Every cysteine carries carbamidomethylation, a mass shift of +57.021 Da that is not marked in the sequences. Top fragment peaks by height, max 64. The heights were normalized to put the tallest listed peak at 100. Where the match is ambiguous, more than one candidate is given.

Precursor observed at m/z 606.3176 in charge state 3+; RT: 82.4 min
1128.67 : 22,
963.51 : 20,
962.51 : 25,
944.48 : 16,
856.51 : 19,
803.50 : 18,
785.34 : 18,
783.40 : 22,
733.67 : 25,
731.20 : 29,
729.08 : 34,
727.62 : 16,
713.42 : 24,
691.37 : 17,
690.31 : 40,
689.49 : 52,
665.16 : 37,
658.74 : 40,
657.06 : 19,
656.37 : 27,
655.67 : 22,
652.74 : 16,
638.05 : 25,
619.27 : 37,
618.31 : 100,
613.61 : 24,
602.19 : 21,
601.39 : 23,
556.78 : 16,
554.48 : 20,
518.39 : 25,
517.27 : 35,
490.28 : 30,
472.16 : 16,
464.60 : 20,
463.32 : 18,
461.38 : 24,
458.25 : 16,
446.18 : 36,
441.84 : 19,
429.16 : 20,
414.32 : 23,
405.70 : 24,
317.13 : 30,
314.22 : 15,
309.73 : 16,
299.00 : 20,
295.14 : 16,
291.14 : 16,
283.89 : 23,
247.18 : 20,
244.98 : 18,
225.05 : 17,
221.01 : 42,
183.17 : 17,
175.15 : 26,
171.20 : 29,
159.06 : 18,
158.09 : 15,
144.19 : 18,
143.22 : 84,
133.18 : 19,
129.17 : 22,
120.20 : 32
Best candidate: GIGGGFPLGVCLATAEAAR
Confidence: very strong
Next best: none in contention
Molecular formula: C79H129N23O24S; Intensity explained: 40%; Bond coverage: 9 of 18; Neutral mass: 1815.931 Da; Residues the ladder does not order: G1-I2, G3-F6, P7-V10, C11-L12
Matched peaks:
| m/z | ion |
|---|---|
| 120.20 | Imm-F |
| 143.22 | a2 |
| 158.09 | y1-NH3 |
| 171.20 | b2 |
| 175.15 | y1 |
| 309.73 | y6 2+ |
| 314.22 | a5 |
| 317.13 | y3 |
| 429.16 | y4-NH3 |
| 446.18 | y4 |
| 517.27 | y5 |
| 601.39 | y6-NH3 |
| 618.31 | y6 |
| 619.27 | y6 isotope |
| 665.16 | y13 2+ |
| 689.49 | y7 |
| 785.34 | y8-NH3 |
| 962.51 | y9 |
| 1128.67 | b12 |

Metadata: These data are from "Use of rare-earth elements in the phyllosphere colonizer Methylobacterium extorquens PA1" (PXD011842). The sample analysed here came from Methylorubrum extorquens PA1. Conditions of this sample: strain: PA1; material: bacterial cells. Enzyme: trypsin. MS2 spectra: HCD, acquired on Orbitrap Fusion. Fragment m/z values are accurate only to about 0.5.